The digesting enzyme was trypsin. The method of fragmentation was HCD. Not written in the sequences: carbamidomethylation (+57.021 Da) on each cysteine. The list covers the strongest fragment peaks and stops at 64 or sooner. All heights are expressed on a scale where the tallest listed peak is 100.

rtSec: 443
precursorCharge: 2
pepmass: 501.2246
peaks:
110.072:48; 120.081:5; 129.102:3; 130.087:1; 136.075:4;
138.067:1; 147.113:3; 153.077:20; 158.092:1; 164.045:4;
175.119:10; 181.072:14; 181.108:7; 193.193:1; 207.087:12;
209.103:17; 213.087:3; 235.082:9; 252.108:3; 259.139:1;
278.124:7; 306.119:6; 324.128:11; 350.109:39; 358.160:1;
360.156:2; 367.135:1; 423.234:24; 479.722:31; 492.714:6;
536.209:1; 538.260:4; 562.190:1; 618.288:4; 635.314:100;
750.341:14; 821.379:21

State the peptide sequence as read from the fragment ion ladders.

Converting the precursor at m/z 501.2246 (2+) to neutral mass gives 1000.435 Da.

The y series goes from the C-terminus, and its starting value is water plus a proton (19.018):
y1 175.119: +156.101 = R
y3 423.234: +248.115 = a gap that may be F + T (this step gives no order)
y4 538.260: +115.026 = D
y5 635.314: +97.054 = P
y6 750.341: +115.027 = D
y7 821.379: +71.038 = A
From the final y ion to the full peptide (MH+): 180.06 = H with the terminal +43.01

The b ladder begins at 1.007 (a proton) and is read from the N-terminus:
b1 181.072: +180.065 = H with the terminal +43.01
b2 252.108: +71.036 = A
b3 367.135: +115.027 = D

Sequence with mass gaps: (carb)-HADPD[gap 248.115]R.

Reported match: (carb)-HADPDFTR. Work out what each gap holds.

248.115 Da is FT, whose residues add up to 248.116.
Its calculated mass is 1000.436 Da, and the precursor gives 1000.435.

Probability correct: 99%
Fragment annotation:
* 110.072 = H immonium
* 120.081 = F immonium
* 153.077 = a1
* 158.092 = y1-NH3
* 175.119 = y1
* 181.072 = b1
* 213.087 = internal DP
* 252.108 = b2
* 259.139 = y2-NH3
* 360.156 = internal PDF
* 367.135 = b3
* 423.234 = y3
* 492.714 = precursor-NH3²⁺
* 538.260 = y4
* 618.288 = y5-NH3
* 635.314 = y5
* 750.341 = y6
* 821.379 = y7